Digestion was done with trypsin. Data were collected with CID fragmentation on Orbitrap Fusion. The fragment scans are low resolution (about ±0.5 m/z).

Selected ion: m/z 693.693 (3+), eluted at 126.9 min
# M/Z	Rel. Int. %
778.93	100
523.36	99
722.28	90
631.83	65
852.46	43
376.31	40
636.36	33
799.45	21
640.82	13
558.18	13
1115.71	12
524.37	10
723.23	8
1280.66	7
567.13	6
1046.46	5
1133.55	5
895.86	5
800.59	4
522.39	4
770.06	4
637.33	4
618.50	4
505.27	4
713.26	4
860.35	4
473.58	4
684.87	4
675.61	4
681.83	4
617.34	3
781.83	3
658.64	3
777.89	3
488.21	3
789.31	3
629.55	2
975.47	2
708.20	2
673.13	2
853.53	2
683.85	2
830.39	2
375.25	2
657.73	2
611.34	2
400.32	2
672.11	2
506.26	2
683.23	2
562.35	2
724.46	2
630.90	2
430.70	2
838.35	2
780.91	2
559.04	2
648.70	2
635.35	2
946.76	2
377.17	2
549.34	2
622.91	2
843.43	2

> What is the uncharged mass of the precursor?
2078.057 Da [(m/z − 1.00728) × 3].

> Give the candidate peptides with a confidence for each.
(+229.16)-QEMGNADASFYLFK(+229.16)
Match probability: 99%

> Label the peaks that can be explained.
y1: 376.31
y1 M+1: 377.17
y4 2+: 400.32
b7 2+: 488.21
y2: 523.36
y2 M+1: 524.37
b9-H2O 2+: 558.18
b10-H2O 2+: 631.83
y3: 636.36
y3 M+1: 637.33
b10 2+: 640.82
b11 2+: 722.28
b12 2+: 778.93
b5: 789.31
y4: 799.45
y4 M+1: 800.59
b13 2+: 852.46
b6: 860.35
b7: 975.47
b8: 1046.46
b9: 1133.55
b10: 1280.66

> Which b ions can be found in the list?
b5, b6, b7, b8, b9, b10, b11, b12 and b13.

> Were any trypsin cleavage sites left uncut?
Zero.